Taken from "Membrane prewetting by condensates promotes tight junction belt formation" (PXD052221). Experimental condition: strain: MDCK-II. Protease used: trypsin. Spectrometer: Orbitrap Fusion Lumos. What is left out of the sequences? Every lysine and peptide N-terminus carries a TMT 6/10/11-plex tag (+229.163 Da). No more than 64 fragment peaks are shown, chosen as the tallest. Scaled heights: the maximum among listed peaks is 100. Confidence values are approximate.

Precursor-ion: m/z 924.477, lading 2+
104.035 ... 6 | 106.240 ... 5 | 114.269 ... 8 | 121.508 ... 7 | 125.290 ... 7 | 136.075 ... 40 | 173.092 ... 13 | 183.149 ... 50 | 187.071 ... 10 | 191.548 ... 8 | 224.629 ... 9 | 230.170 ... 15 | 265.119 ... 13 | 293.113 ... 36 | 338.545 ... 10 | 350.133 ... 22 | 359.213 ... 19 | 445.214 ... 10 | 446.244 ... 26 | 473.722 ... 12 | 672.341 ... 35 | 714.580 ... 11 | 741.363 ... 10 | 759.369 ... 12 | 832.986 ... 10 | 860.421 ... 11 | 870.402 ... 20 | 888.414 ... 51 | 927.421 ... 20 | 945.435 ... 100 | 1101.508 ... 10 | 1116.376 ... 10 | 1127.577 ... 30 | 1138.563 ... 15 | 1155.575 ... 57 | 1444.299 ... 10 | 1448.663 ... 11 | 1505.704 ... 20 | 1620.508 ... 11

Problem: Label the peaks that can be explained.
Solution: b1 = 359.213, b2 = 446.244, b4 = 672.341, b5 = 759.369, b6 = 888.414, b7 = 945.435, b9 = 1155.575, b5-H2O = 741.363, b6-H2O = 870.402, b7-H2O = 927.421, a6 = 860.421, a9 = 1127.577, internal EG = 187.071, internal YE-CO = 265.119, internal YE = 293.113, internal YEG = 350.133, Y immonium = 136.075, cleaved tag = 230.170

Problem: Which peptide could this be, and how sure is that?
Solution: ESPESEGPIYEGLVL
Confidence: very strong

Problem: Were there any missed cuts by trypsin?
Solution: None were missed.

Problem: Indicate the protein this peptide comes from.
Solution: Vacuolar protein sorting-associated protein 35 (VPS35, A0A8C0NC57), residues 782 to 796.

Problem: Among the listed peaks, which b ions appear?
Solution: b1, b2, b4, b5, b6, b7 and b9.